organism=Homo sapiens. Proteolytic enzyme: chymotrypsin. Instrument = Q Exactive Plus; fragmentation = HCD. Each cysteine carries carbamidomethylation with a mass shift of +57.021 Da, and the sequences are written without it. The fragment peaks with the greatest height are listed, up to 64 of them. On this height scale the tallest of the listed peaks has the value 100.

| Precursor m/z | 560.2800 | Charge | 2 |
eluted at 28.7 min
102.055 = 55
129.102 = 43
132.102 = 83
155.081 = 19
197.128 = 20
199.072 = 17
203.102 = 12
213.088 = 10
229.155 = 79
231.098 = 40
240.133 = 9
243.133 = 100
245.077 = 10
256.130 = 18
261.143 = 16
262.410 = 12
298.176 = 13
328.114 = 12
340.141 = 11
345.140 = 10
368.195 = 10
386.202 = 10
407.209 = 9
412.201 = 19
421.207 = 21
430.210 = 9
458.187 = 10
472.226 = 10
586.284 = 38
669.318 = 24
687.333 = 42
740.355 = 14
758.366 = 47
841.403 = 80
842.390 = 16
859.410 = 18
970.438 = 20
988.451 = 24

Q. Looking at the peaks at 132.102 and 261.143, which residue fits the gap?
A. The step is 129.041; glutamate (E) has residue mass 129.043 and matches it.

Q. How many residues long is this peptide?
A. 10 amino acid residues.

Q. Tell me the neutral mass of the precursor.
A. 1118.545 Da, which is the difference m/z − 1.00728 multiplied by 2.

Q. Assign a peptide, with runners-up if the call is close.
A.
  KQEEATATEL, secure, 99%

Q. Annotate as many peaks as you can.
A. 132.102: y1 | 261.143: y2 | 386.202: b3 | 586.284: b5 | 687.333: b6 | 758.366: b7 | 859.410: b8 | 430.210: b8^2 | 988.451: b9 | 243.133: y2-H2O | 240.133: b2-NH3 | 368.195: b3-H2O | 669.318: b6-H2O | 740.355: b7-H2O | 841.403: b8-H2O | 842.390: b8-NH3 | 421.207: b8-H2O^2 | 970.438: b9-H2O | 203.102: internal TE-CO | 213.088: internal TE-H2O | 231.098: internal TE | 458.187: internal QEEA | 102.055: imm(E)

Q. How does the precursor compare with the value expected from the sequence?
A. The calculated m/z is 560.2800, so the error is -0.1 ppm.